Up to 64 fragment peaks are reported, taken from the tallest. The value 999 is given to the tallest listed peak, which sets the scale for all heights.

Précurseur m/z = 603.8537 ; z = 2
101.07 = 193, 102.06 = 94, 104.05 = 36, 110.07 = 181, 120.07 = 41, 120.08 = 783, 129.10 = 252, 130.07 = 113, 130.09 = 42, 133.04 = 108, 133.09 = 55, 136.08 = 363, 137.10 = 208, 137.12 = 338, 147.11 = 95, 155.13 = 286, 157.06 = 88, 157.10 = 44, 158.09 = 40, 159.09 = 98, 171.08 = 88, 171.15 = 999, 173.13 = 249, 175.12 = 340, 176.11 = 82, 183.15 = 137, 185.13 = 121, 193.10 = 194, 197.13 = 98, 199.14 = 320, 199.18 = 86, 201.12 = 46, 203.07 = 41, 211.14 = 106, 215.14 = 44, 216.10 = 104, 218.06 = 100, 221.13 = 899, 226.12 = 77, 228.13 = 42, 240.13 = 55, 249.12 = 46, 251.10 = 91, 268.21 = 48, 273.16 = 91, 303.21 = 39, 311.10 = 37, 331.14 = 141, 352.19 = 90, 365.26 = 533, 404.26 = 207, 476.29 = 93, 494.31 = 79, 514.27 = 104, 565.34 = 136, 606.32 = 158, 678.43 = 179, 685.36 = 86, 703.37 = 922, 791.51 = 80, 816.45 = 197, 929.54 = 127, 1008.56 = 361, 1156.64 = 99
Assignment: VVGC[Carbamidomethyl]LIAEPIK[Label:13C(6)15N(2)]
Probability correct: 99%
Not ruled out: -
Modified residues: carbamidomethylation on C4 and a heavy SILAC label on K11 | Bond coverage: 8 of 10 | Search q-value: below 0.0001
Annotation:
101.07 = 193 unassigned, 102.06 = 94 E immonium, 104.05 = 36 unassigned, 110.07 = 181 unassigned, 120.07 = 41 unassigned, 120.08 = 783 unassigned, 129.10 = 252 unassigned, 130.07 = 113 unassigned, 130.09 = 42 unassigned, 133.04 = 108 C(cam) immonium, 133.09 = 55 unassigned, 136.08 = 363 unassigned, 137.10 = 208 unassigned, 137.12 = 338 y1-H2O, 147.11 = 95 unassigned, 155.13 = 286 y1, 157.06 = 88 unassigned, 157.10 = 44 unassigned, 158.09 = 40 unassigned, 159.09 = 98 unassigned, 171.08 = 88 unassigned, 171.15 = 999 a2, 173.13 = 249 unassigned, 175.12 = 340 unassigned, 176.11 = 82 unassigned, 183.15 = 137 unassigned, 185.13 = 121 unassigned, 193.10 = 194 unassigned, 197.13 = 98 unassigned, 199.14 = 320 b2, 199.18 = 86 unassigned, 201.12 = 46 unassigned, 203.07 = 41 unassigned, 211.14 = 106 unassigned, 215.14 = 44 unassigned, 216.10 = 104 unassigned, 218.06 = 100 unassigned, 221.13 = 899 unassigned, 226.12 = 77 unassigned, 228.13 = 42 unassigned, 240.13 = 55 unassigned, 249.12 = 46 unassigned, 251.10 = 91 unassigned, 268.21 = 48 y2, 273.16 = 91 unassigned, 303.21 = 39 unassigned, 311.10 = 37 unassigned, 331.14 = 141 int(GC[Carbamidomethyl]L), 352.19 = 90 unassigned, 365.26 = 533 y3, 404.26 = 207 unassigned, 476.29 = 93 y4-H2O, 494.31 = 79 y4, 514.27 = 104 unassigned, 565.34 = 136 y5, 606.32 = 158 unassigned, 678.43 = 179 y6, 685.36 = 86 unassigned, 703.37 = 922 unassigned, 791.51 = 80 y7, 816.45 = 197 unassigned, 929.54 = 127 unassigned, 1008.56 = 361 y9, 1156.64 = 99 unassigned

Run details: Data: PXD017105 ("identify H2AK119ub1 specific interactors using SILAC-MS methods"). The origin of the sample is Homo sapiens. Conditions of this sample: strain: HEK293T; material: nuclear extract pull-down; extract: mononucleosome pull-down, in-gel digest; bait: H2AK119ub1 mononucleosome and unmodified H2A mononucleosome mixed. Digestion: trypsin. Tandem mass spectra were obtained on Q Exactive by means of HCD fragmentation.